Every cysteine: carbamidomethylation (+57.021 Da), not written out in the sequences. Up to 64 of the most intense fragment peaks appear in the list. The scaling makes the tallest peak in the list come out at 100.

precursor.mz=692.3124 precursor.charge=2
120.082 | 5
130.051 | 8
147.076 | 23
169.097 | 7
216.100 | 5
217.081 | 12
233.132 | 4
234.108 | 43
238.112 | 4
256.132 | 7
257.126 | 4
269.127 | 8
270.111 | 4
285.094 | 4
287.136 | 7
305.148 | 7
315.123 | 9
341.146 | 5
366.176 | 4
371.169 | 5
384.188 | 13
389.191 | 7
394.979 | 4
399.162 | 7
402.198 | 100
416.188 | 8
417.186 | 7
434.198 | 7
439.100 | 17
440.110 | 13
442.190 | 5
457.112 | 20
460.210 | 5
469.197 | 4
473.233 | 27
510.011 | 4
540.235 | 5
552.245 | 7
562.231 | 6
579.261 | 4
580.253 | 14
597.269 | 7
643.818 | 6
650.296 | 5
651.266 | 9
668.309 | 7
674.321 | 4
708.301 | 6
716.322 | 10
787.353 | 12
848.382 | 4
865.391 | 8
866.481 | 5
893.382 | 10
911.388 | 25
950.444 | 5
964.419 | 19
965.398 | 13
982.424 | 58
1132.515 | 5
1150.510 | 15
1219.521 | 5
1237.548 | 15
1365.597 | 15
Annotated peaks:
120.082 imm(F)
130.051 y1-NH3
147.076 y1
169.097 internal-AP
216.100 y2-H2O
217.081 y2-NH3
234.108 y2
269.127 b3-H2O
270.111 b3-NH3
287.136 b3
305.148 y3
384.188 y4-H2O
402.198 y4
416.188 b4-H2O
434.198 b4
473.233 y5
579.261 b5-H2O
597.269 b5
650.296 b6-H2O
651.266 b6-NH3
668.309 b6
708.301 b7-NH3
716.322 y8
787.353 y9
893.382 b9-H2O
911.388 b9
964.419 b10-H2O
965.398 b10-NH3
982.424 b10
1132.515 b12-H2O
1150.510 b12
1219.521 b13-H2O
1237.548 b13
Match: QGTFYAGGQ(+0.98)APASQ, very likely
Theoretical neutral mass: 1382.6103 Da
Intensity explained: 70%
Observed mass: 1382.610 Da
Order not fixed by the main ion series: Q1-T3, G7-Q9

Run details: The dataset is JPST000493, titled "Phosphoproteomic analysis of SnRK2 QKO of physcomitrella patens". Proteins were cut into peptides with trypsin. The measurements were made on TripleTOF 5600.